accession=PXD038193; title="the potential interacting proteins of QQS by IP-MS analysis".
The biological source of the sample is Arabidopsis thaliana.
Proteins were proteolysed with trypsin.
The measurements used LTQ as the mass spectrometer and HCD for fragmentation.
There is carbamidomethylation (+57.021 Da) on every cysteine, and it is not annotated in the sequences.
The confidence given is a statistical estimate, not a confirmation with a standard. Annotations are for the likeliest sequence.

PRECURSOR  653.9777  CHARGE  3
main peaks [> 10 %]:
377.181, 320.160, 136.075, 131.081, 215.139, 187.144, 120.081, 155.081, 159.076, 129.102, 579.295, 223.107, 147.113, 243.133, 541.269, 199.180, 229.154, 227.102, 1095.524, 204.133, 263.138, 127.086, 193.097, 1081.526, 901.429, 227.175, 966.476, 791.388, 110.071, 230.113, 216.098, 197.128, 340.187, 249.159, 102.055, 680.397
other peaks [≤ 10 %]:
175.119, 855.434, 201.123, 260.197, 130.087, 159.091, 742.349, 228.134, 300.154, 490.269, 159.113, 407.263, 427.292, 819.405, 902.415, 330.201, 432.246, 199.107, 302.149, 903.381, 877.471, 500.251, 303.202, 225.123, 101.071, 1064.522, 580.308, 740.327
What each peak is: y1 = 147.11 | y2 = 260.20 | y3 = 407.26 | y3(2+) = 204.13 | y6 = 680.40 | y14(2+) = 791.39 | y16(2+) = 901.43 | b2 = 159.08 | b3 = 216.10 | y1-H2O = 129.10 | y1-NH3 = 130.09 | a2 = 131.08 | imm(E) = 102.06 | imm(F) = 120.08 | imm(Y) = 136.08
Hits:
* SAGYAEDKDDDLSSVFLK [90%]
Modifications: none | Chemical formula: C85H130N20O33 | Mass error: +0.2 ppm | Backbone bonds with an ion: 7 of 17 | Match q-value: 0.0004 | Neutral mass: 1958.911 Da | Order not shown by the fragments: S1-A2, A5-L12, S13-V15